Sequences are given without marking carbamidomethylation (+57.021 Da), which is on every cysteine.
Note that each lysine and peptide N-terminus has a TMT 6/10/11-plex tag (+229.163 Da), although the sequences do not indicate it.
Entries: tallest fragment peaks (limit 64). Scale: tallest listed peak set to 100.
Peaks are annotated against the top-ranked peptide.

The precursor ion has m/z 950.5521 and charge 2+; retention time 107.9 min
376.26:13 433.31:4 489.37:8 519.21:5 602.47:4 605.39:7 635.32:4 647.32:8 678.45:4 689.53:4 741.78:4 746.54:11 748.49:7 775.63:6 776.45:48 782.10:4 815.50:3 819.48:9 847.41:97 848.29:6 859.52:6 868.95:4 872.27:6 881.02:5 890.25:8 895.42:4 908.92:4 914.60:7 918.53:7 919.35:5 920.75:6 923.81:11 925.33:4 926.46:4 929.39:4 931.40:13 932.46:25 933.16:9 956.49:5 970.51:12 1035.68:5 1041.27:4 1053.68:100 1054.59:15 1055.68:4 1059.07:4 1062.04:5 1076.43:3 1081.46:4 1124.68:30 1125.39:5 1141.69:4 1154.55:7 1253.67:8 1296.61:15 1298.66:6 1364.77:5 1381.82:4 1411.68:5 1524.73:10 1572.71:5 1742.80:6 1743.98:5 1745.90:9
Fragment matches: 376.26: y1 | 489.37: y2 | 519.21: b3 | 602.47: y3 | 647.32: b4 | 689.53: y4 | 746.54: y5 | 776.45: b5 | 819.48: a6 | 847.41: b6 | 848.29: b6 iso1 | 859.52: y6 | 1035.68: y8-H2O | 1053.68: y8 | 1054.59: y8 iso1 | 1124.68: y9 | 1154.55: b9 | 1253.67: y10 | 1298.66: b11 | 1364.77: y11-NH3 | 1381.82: y11 | 1411.68: b12 | 1524.73: b13
Hits:
#1 ASMQEAPPLGSLLK (prob. 0.99)
Chemical formula: C79[13C]8H148N18[15N]2O24S; Monoisotopic mass: 1899.0905 Da; Precursor mass error: -0.5 ppm; Share of listed intensity explained: 62%; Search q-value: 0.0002; Protein match: Microtubule-associated serine/threonine-protein kinase 4 (MAST4, O15021); Residues: 1591-1604; Protein's organism: Homo sapiens

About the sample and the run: The sample originates from Homo sapiens. Sample conditions: fraction: 17. Proteolysis: trypsin. Setup: Orbitrap Fusion Lumos, CID. Fragment tolerance: 0.5 m/z.